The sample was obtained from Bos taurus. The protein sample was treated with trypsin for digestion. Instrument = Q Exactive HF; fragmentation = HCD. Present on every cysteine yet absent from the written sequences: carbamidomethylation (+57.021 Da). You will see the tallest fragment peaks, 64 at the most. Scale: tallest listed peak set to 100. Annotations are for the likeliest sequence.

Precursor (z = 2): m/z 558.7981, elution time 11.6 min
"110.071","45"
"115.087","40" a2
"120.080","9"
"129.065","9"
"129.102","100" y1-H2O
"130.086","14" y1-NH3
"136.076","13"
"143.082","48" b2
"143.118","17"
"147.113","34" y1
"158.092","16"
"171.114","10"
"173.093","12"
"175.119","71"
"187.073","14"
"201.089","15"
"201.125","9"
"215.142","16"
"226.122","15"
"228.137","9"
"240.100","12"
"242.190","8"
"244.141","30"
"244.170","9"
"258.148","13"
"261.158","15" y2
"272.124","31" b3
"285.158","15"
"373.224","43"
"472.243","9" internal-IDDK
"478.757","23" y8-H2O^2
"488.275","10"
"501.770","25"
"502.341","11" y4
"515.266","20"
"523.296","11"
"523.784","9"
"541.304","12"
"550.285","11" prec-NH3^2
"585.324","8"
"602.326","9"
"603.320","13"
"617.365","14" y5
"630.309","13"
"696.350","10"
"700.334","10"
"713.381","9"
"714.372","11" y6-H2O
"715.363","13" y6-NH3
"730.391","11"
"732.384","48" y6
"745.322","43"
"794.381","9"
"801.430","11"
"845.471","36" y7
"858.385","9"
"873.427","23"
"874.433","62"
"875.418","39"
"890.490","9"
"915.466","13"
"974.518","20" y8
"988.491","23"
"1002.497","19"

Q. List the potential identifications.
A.
1) AAEIDDKLNK (confident)

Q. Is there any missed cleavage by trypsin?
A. 1, C-terminal to K7.